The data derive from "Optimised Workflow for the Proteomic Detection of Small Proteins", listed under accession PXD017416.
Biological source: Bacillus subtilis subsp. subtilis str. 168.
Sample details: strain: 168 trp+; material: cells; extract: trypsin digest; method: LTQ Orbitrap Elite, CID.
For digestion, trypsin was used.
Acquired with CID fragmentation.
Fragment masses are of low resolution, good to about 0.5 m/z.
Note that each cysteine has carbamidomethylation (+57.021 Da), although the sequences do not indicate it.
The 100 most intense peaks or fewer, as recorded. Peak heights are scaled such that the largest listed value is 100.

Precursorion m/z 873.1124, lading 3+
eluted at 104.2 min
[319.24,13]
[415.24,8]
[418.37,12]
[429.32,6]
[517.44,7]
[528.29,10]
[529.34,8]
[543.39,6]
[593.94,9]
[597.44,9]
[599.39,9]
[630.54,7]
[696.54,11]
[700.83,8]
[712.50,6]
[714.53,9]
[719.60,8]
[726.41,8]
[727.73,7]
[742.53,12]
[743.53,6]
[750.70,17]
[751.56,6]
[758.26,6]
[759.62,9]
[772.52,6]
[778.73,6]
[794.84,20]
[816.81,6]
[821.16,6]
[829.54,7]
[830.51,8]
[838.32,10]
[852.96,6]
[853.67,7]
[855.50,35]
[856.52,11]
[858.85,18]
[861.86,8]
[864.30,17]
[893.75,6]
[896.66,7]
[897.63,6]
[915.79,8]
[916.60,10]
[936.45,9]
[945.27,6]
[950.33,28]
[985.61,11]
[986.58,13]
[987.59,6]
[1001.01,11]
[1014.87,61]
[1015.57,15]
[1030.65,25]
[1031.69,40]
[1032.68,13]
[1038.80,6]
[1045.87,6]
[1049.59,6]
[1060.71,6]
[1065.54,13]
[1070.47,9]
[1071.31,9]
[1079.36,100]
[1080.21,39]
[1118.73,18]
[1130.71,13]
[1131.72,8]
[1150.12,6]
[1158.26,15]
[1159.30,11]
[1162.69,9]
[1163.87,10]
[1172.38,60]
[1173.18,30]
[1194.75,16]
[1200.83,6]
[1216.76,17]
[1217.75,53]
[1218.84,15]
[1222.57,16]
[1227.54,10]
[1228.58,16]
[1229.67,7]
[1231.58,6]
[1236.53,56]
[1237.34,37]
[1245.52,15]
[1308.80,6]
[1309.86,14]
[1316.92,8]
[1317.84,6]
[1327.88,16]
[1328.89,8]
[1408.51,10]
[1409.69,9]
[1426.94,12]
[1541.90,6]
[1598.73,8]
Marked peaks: 1030.65 y_8, 593.94 y_9^2+, 750.70 y_12^2+, 864.30 y_14^2+, 543.39 b_5, 1118.73 b_10, 1231.58 b_11, 794.84 b_14^2+, 893.75 b_16^2+, 950.33 b_17^2+, 1014.87 b_18^2+, 1079.36 b_19^2+, 1172.38 b_20^2+, 1236.53 b_21^2+, 855.50 y_14-18^2+, 726.41 b_7-17
Putative peptide: REGAEVTFVELAERPTIEEWQK, high, 98%
Modified residues: none
Formula: C116H181N31O38
Calculated mass: 2616.3184 Da
Source protein: Isochorismatase (dhbB, P45743)
Taxon: Bacillus subtilis
Observed mass: 2616.315 Da
Stretches of unproven order: R1-E5, V6-F8, V9-E10, A12-E13, P15-T16